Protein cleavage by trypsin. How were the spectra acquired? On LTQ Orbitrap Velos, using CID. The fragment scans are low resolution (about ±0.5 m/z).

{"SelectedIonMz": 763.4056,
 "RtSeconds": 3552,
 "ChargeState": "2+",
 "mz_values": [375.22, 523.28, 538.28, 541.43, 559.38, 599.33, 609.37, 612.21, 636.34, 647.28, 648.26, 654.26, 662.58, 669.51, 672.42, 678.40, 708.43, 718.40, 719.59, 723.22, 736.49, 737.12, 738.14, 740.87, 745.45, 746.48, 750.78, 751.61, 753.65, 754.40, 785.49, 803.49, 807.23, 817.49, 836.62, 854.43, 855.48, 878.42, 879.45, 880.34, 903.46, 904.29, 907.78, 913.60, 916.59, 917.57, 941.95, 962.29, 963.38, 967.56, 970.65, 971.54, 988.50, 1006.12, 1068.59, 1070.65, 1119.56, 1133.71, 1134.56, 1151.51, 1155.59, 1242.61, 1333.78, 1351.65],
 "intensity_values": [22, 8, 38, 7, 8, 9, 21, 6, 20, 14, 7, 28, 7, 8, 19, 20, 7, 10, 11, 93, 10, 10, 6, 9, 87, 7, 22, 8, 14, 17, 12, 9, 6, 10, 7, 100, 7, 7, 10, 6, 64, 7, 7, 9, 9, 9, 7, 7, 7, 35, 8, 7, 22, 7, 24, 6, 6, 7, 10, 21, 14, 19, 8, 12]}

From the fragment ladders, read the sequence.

With m/z 763.4056 and charge 2+, the precursor has a neutral mass of 1524.797 Da.

In the y series, reading runs from the C-terminus and begins at water plus a proton (19.018):
y 375.22: +356.20 = unidentified residues
y 538.28: +163.06 = Y
y 609.37: +71.09 = A
y 723.22: +113.85 = N
y 854.43: +131.21 = M
y 967.56: +113.13 = L/I
y 1068.59: +101.03 = T
y 1155.59: +87.00 = S
y 1242.61: +87.02 = S
Step from the last y ion to MH+: 283.19 = a gap that could be P + W

Stepping through the b ions from the N-terminus, beginning from a proton (1.007):
b 559.38: +558.37 = unidentified residues
b 672.42: +113.04 = L/I
b 803.49: +131.07 = M
b 917.57: +114.08 = N
b 988.50: +70.93 = A
b 1151.51: +163.01 = Y
b 1351.65: +200.14 = a gap that could be A + E, or L/I + S, or T + V
From the final b ion to the whole peptide (MH+ minus water): 156.14 = R

Combined: [283.19]SSTLMNAY[200.14]R. These steps give only the mass of each gap. L stands for leucine or isoleucine, which have the same mass.

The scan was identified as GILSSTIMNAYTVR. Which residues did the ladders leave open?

283.19 = GIL (calculated 283.190)
200.14 = TV (calculated 200.116)
Total: 1524.797 Da calculated, 1524.797 Da from the precursor.

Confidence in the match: very high, 99%
Annotated peaks:
y(3)+	375.22
y(4)+	538.28
b(6)-H2O+	541.43
b(6)+	559.38
y(5)+	609.37
y(12)-H2O++	669.51
b(7)+	672.42
y(12)++	678.40
y(6)+	723.22
precursor-H2O++	754.40
b(8)-H2O+	785.49
b(8)+	803.49
y(7)+	854.43
y(7)+ isotope	855.48
b(9)+	917.57
y(8)+	967.56
b(10)-H2O+	970.65
b(10)+	988.50
y(9)+	1068.59
b(11)-H2O+	1133.71
b(11)-NH3+	1134.56
b(11)+	1151.51
y(10)+	1155.59
y(11)+	1242.61
b(13)-H2O+	1333.78
b(13)+	1351.65